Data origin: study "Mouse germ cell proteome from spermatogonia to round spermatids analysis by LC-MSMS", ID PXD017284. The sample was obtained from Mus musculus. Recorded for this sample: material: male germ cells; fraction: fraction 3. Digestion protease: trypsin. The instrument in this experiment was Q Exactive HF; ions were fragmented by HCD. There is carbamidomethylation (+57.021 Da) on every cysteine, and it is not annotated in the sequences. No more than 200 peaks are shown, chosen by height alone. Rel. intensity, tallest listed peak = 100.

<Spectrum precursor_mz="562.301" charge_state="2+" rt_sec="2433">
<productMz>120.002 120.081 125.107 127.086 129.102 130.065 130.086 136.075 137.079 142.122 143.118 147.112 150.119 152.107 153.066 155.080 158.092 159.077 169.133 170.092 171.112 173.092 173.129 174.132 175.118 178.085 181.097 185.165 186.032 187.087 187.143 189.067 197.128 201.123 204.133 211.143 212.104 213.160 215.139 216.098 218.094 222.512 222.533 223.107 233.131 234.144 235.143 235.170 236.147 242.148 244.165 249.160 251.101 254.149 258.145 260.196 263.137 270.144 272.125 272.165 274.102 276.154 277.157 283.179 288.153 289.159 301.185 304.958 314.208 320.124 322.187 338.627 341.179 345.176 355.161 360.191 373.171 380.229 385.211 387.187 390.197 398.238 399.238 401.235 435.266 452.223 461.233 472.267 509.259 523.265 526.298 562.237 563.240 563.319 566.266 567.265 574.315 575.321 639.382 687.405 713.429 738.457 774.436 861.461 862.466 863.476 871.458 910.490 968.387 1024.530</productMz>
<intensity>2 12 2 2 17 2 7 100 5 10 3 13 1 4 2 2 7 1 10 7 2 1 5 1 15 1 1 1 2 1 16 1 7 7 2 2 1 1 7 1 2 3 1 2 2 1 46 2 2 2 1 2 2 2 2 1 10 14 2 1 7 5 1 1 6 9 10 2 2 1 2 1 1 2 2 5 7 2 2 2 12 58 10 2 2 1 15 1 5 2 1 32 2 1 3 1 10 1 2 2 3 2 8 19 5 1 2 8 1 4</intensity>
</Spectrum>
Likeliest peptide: VYSSLLANEK
Reliability: 99%
Modifications: none
Elemental formula: C50H82N12O17
Calculated mass: 1122.5921 Da
Matched intensity: 49%
Protein: Ubiquitin-protein ligase E3A (Ube3a, O08759)
Location: 237-246
Taxon: Mus musculus
Measured neutral mass: 1122.587 Da
Peak assignments:
m/z 147.112: y(1)
m/z 276.154: y(2)
m/z 390.197: y(3)
m/z 461.233: y(4)
m/z 574.315: y(5)
m/z 687.405: y(6)
m/z 774.436: y(7)
m/z 861.461: y(8)
m/z 1024.530: y(9)
m/z 263.137: b(2)
m/z 129.102: y(1)-H2O
m/z 130.086: y(1)-NH3
m/z 258.145: y(2)-H2O
m/z 373.171: y(3)-NH3
m/z 235.143: a(2)
m/z 173.129: SL-CO internal
m/z 201.123: SL internal
m/z 223.107: YS-CO internal
m/z 251.101: YS internal
m/z 270.144: SSL-H2O internal
m/z 288.153: SSL internal
m/z 314.208: SLL internal
m/z 401.235: SSLL internal
m/z 136.075: imm(Y)
m/z 137.079: imm(Y) 13C
m/z 174.132: SL-CO internal 13C
m/z 236.147: a(2) 13C
m/z 277.157: y(2) 13C
m/z 575.321: y(5) 13C
m/z 862.466: y(8) 13C
m/z 863.476: y(8) 13C2
Probably mixed in: LTGDVLQPPGK/2 at m/z 562.82, with y(2) 204.133, b(2) 215.139, y(3) 301.185, b(4) 387.187, y(4) 398.238, y(5) 526.298, y(6) 639.382, y(9) 910.490